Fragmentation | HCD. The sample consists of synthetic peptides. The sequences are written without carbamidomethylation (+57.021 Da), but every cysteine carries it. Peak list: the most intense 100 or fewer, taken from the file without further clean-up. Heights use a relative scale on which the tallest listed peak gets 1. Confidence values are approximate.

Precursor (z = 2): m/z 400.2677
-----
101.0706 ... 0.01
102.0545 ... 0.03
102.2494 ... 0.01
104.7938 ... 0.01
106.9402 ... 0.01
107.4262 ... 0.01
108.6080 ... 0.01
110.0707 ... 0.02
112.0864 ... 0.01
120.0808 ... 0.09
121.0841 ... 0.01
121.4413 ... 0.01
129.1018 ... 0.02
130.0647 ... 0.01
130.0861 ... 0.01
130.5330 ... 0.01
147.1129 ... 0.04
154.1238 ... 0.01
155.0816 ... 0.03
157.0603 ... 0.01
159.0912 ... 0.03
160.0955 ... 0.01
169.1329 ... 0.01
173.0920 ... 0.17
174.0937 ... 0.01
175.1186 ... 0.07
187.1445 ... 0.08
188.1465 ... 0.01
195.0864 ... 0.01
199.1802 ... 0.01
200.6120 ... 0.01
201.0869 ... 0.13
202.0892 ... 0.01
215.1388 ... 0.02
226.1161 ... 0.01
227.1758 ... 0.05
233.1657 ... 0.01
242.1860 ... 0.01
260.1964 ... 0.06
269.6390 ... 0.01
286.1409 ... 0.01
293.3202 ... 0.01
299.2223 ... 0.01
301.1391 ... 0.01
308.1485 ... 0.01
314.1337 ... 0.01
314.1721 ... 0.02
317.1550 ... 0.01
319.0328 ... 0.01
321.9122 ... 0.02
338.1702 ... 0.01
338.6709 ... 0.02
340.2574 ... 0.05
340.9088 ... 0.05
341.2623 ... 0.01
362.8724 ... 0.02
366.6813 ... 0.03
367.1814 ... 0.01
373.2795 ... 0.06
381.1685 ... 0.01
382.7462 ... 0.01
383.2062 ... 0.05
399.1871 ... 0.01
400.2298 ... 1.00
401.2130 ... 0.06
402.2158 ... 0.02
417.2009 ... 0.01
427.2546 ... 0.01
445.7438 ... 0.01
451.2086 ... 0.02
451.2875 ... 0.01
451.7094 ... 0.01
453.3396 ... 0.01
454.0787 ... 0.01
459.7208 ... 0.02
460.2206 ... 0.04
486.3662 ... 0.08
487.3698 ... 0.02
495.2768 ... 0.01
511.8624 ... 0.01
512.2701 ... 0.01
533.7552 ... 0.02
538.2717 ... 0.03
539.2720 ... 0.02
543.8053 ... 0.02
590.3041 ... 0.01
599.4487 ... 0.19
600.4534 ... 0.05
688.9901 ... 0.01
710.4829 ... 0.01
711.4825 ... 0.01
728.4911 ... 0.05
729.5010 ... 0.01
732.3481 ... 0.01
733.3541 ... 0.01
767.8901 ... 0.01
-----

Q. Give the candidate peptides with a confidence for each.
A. AEIILLK, confident

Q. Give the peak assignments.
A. 102.05 -> immonium E, 129.10 -> y1-H2O, 130.09 -> y1-NH3, 147.11 -> y1, 173.09 -> a2, 174.09 -> a2 isotope, 199.18 -> II-CO internal, 201.09 -> b2, 202.09 -> b2 isotope, 227.18 -> II internal, 242.19 -> y2-H2O, 260.20 -> y2, 314.17 -> b3, 340.26 -> IIL internal, 341.26 -> IIL internal isotope, 373.28 -> y3, 427.25 -> b4, 453.34 -> IILL internal, 486.37 -> y4, 487.37 -> y4 isotope, 599.45 -> y5, 600.45 -> y5 isotope, 710.48 -> y6-H2O, 711.48 -> y6-H2O isotope, 728.49 -> y6, 729.50 -> y6 isotope

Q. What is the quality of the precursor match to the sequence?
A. The theoretical m/z is 400.2680, which gives an error of -0.8 ppm.

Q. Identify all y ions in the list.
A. y1, y2, y3, y4, y5 and y6.